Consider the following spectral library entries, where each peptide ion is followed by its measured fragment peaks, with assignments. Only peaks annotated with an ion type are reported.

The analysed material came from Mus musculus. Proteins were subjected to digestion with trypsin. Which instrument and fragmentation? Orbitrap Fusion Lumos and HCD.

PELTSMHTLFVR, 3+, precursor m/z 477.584
175.118 / 34 (y1+)
187.143 / 11 (int LT-CO)
197.127 / 10 (int LT-H2O)
199.107 / 49 (a2+)
215.138 / 35 (int LT)
227.101 / 42 (b2+)
243.133 / 10 (int EL)
257.160 / 7 (y2-NH3+)
274.186 / 16 (y2+)
340.185 / 10 (b3+)
377.719 / 29 (y6-H2O++)
386.725 / 25 (y6++)
404.227 / 9 (y3-NH3+)
421.253 / 24 (y3+)
443.239 / 9 (y7-H2O++)
486.755 / 10 (y8-H2O++)
495.760 / 12 (y8++)
534.337 / 41 (y4+)
537.278 / 11 (y9-H2O++)
546.284 / 20 (y9++)
602.825 / 11 (y10++)
635.383 / 100 (y5+)
658.340 / 12 (y11-H2O++)
667.345 / 9 (y11++)
754.431 / 18 (y6-H2O+)
772.441 / 60 (y6+)
903.480 / 20 (y7+)
972.500 / 11 (y8-H2O+)
990.511 / 38 (y8+)
1091.557 / 28 (y9+)
Certainty: 99%